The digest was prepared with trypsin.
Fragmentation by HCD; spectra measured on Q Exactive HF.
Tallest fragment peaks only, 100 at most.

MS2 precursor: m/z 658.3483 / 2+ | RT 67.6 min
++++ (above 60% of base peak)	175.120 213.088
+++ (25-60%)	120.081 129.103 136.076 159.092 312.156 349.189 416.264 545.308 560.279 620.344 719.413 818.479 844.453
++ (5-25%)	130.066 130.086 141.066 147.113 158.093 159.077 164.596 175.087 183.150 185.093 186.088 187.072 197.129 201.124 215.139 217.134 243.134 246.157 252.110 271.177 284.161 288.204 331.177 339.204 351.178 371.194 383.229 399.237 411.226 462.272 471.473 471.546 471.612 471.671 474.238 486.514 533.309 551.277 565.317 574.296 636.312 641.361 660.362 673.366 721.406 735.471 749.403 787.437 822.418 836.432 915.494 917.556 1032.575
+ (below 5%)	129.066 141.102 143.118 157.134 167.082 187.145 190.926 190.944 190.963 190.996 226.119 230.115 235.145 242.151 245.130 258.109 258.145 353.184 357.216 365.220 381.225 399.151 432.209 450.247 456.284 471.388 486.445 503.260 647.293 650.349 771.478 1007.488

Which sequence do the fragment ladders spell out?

The 2+ precursor at m/z 658.3483 corresponds to a neutral mass of 1314.682 Da.

y ladder, read from the C-terminal end, beginning with water plus a proton (19.018):
y1 147.113: +128.095 = K
y(n) 349.189: +202.076 = a gap that fits A + M, or C + V, or D + S, or T + T (order open)
y(n) 462.272: +113.083 = L/I
y(n) 533.309: +71.037 = A
y(n) 620.344: +87.035 = S
y(n) 719.413: +99.069 = V
y(n) 818.479: +99.066 = V
y(n) 917.556: +99.077 = V
y(n) 1032.575: +115.019 = D
Going from the last y ion to the whole peptide (MH+): 283.11 = a gap that fits P + W (order open)

b series, read from the N-terminus, beginning at a proton (1.007):
b(n) 187.072: +186.065 = a gap that fits W, or A + D, or E + G (order open)
b(n) 399.151: +212.079 = a gap that fits D + P (order open)

Between the cleavages of b 187.072 and y 1032.575, by the precursor mass: 97.05 = P

These singly charged ions give only part of the sequence: (186.065 Da)PDVVVSAL(202.076 Da)K. L stands for leucine or isoleucine, which have the same mass.

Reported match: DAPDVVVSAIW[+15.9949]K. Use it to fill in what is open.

186.065 Da is DA, whose residues add up to 186.064.
202.076 Da is W[+15.9949], whose residues add up to 202.074.
Whole peptide: calculated 1314.682 Da, measured 1314.682.

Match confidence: fairly confident, 90%
Ion assignments:
147.113 → y1+
349.189 → y2+
462.272 → y3+
533.309 → y4+
620.344 → y5+
719.413 → y6+
818.479 → y7+
917.556 → y8+
1032.575 → y9+
565.317 → y10++
187.072 → b2+
399.151 → b4+
129.103 → y1-H2O+
130.086 → y1-NH3+
331.177 → y2-H2O+
159.077 → a2+
258.145 → internal VSA
312.156 → internal PDV
357.216 → internal VVSA
411.226 → internal PDVV
474.238 → internal SAIW[+15.9949]
159.092 → imm. W